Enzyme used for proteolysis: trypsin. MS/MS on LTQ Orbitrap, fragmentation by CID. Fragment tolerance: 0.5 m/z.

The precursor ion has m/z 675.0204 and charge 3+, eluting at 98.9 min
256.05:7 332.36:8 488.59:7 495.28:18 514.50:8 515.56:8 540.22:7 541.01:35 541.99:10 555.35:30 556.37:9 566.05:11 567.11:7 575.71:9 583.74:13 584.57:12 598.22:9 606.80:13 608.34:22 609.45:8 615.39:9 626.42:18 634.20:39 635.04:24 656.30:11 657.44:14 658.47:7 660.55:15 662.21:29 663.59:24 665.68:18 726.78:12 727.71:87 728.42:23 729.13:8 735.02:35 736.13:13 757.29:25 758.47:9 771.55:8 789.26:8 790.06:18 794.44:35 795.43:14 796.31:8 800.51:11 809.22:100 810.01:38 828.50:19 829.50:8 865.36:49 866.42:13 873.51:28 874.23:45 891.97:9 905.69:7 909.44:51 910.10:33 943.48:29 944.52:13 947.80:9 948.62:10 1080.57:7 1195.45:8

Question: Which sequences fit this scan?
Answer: GRLIDAMADSQAWLYGKK - 0.99

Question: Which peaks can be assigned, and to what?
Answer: 332.36 -> y3+, 495.28 -> y4+, 541.01 -> y9++, 555.35 -> b5+, 556.37 -> b5+ isotope, 598.22 -> y10++ or y16-H2O+++, 608.34 -> y5+, 609.45 -> y5+ isotope, 615.39 -> b12++, 626.42 -> b6+, 634.20 -> y11++, 656.30 -> y17+++, 735.02 -> y13++, 757.29 -> b7+, 758.47 -> b7+ isotope, 794.44 -> y6+, 795.43 -> y6+ isotope, 828.50 -> b8+, 829.50 -> b8+ isotope, 865.36 -> y7+, 866.42 -> y7+ isotope, 905.69 -> y16++, 943.48 -> b9+, 944.52 -> b9+ isotope, 1080.57 -> y9+

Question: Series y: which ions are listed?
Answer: y3, y4, y5, y6, y7, y9, y11, y13, y16 and y17.

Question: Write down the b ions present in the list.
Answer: b5, b6, b7, b8, b9 and b12.